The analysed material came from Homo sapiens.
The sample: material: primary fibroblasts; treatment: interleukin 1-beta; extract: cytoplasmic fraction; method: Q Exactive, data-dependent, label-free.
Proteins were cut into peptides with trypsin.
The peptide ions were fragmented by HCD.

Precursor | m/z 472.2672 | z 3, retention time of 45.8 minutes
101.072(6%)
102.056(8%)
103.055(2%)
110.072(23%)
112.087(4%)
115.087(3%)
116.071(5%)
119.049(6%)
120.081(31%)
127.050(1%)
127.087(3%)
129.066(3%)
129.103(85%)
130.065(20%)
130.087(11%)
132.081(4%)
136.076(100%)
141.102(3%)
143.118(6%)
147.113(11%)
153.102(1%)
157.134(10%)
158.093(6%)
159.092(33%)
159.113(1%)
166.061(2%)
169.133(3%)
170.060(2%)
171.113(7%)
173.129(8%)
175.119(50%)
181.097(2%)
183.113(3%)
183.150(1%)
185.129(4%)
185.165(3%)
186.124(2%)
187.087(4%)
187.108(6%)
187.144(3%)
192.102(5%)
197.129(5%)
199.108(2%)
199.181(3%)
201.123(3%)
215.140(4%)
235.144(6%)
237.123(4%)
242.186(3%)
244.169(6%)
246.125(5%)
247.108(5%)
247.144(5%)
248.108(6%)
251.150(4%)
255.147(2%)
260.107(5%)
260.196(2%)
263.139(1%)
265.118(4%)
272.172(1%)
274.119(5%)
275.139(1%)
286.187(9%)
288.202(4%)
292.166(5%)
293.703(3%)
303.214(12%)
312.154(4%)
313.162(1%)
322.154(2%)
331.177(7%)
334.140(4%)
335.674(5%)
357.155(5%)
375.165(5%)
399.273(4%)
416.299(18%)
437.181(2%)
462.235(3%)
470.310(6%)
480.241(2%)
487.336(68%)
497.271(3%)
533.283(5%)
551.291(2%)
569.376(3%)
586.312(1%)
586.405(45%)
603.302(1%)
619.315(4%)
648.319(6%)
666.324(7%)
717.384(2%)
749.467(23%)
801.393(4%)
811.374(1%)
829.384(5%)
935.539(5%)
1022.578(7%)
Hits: {"KYTSWYVALKR": "firm"}
Precursor mass error: +2.0 ppm
Bond coverage: 9 of 10
Protein: Fibroblast growth factor 2 (FGF2, P09038)
Location: 252-262
Explained peaks:
175.119	y1
303.214	y2
416.299	y3
487.336	y4
244.169	y4^2
586.405	y5
293.703	y5^2
749.467	y6
935.539	y7
1022.578	y8
292.166	b2
480.241	b4
666.324	b5
829.384	b6
158.093	y1-17
286.187	y2-17
399.273	y3-17
470.310	y4-17
569.376	y5-17
275.139	b2-17
462.235	b4-18
648.319	b5-18
811.374	b6-18
801.393	a6
143.118	int(VA-28)
157.134	int(AL-28)
171.113	int(VA)
185.129	int(AL)
235.144	int(YV-28)
237.123	int(YT-28)
242.186	int(LK)
246.125	int(SW-28)
247.108	int(YT-18)
263.139	int(YV)
265.118	int(YT)
274.119	int(SW)
357.155	int(TSW-18)
375.165	int(TSW)
437.181	int(SWY)
112.087	imm. R-17
136.076	imm. Y
159.092	imm. W